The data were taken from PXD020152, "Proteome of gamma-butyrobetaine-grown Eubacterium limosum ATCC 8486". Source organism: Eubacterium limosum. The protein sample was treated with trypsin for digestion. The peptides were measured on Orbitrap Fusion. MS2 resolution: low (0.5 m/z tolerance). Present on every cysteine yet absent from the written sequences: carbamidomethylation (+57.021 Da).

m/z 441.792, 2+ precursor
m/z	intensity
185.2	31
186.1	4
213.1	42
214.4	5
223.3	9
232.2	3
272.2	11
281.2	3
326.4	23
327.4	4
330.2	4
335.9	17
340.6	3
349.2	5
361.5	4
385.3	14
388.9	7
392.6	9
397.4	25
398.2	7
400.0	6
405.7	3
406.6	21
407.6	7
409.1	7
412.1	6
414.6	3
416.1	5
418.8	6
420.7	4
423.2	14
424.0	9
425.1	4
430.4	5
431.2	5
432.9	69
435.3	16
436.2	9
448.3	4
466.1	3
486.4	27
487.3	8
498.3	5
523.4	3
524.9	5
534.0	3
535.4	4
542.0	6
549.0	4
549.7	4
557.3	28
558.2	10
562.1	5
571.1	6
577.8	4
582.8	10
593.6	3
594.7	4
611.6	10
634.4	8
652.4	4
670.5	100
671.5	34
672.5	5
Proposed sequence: VILATIPR, probability 0.99
Formula: C41H75N11O10
Share of listed intensity explained: 64%
Bond coverage: 6 of 7
From protein: HTH deoR-type domain-containing protein (B2M23_16205, A0AAC9QWP6)
Residues: 253-260
Observed mass: 881.569 Da
Order not fixed by the main ion series: P7-R8
Assigned peaks: a2 = 185.2, b2 = 213.1, y2 = 272.2, b3 = 326.4, y6 2+ = 335.9, y3 = 385.3, y7 2+ = 392.6, b4 = 397.4, b4 isotope = 398.2, precursor-H2O 2+ = 432.9, y4 = 486.4, y4 isotope = 487.3, b5 = 498.3, y5 = 557.3, y5 isotope = 558.2, b6-H2O = 593.6, b6 = 611.6, y6-H2O = 652.4, y6 = 670.5, y6 isotope = 671.5